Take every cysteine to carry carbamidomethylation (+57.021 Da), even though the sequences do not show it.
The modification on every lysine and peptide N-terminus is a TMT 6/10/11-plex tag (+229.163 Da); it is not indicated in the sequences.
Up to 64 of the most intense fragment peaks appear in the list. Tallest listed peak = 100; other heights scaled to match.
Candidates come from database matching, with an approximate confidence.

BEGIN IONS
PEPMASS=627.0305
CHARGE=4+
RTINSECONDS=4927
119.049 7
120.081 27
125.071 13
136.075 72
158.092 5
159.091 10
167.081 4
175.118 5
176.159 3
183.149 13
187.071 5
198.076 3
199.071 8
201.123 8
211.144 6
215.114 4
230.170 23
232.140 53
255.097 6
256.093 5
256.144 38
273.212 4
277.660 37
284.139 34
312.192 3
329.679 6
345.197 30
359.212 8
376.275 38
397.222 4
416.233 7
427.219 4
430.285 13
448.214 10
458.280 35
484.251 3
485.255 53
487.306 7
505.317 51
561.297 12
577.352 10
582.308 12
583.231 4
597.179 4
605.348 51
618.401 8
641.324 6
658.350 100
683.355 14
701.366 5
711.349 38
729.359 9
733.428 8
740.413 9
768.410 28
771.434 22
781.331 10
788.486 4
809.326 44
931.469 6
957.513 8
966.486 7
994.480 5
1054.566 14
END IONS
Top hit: DIFYYEDDS(+79.97)EGEDIEK
Certainty: 0.80
Also possible: DIFYY(+79.97)EDDSEGEDIEK (0.20)
Too few site-determining ions to place the modification firmly.
Organism: Homo sapiens
Annotation for the leading candidate: 120.081: imm F, 136.075: imm Y, 230.170: cleaved tag, 345.197: b1, 376.275: y1, 430.285: a2, 458.280: b2, 487.306: y2-H2O, 505.317: y2, 577.352: a3, 605.348: b3, 618.401: y3, 733.428: y4, 740.413: a4, 768.410: b4, 931.469: b5

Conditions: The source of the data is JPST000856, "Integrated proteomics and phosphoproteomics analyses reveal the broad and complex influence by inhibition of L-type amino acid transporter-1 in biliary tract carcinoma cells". Species sampled: Homo sapiens. Sample conditions: strain: KKU-213; material: biliary tract cancer cells; extract: IMAC phosphopeptide enrichment. Protease used: trypsin. Instrument of acquisition: Q Exactive.